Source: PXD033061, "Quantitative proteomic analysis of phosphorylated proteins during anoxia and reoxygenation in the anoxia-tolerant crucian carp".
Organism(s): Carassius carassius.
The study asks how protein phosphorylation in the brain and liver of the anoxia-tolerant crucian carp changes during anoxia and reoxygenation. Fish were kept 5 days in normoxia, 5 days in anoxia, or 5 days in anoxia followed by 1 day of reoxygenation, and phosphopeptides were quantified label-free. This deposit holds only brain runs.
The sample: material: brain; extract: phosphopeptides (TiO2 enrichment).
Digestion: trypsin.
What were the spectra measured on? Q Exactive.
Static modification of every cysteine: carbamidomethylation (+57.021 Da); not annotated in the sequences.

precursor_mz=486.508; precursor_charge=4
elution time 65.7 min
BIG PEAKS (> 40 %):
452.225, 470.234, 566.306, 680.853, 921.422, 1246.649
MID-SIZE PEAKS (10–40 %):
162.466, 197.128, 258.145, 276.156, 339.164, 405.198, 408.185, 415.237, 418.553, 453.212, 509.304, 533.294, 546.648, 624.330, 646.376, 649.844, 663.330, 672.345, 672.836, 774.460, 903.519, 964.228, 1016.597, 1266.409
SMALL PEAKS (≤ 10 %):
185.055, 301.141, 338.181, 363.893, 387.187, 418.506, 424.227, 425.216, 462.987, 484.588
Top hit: QLNNLNDDLEKIKEEK
Confidence: 0.99
Molecular formula: C82H139N23O31
Calculated mass: 1942.0007 Da
Explained intensity: 60%
Bonds covered: 11 of 15
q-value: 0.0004
Protein: Leucine-rich repeat-containing protein DDB_G0290503 (LOC113044981, A0A6P6JM75)
Residues: 942-957
Residues the ladder does not order: Q1-N4, E15-K16
Peaks accounted for: y11++ = 680.85; y10 = 1246.65; b4-H2O = 452.23; b4 = 470.23; y9++ = 566.31; y4 = 533.29; y8 = 1016.60; y7 = 903.52; y11-NH3++ = 672.35; y6 = 774.46; y5 = 646.38; y2-H2O = 258.15; y2 = 276.16; b4-NH3 = 453.21; b3-NH3 = 339.16; y3 = 405.20; y3-H2O = 387.19; b3-H2O = 338.18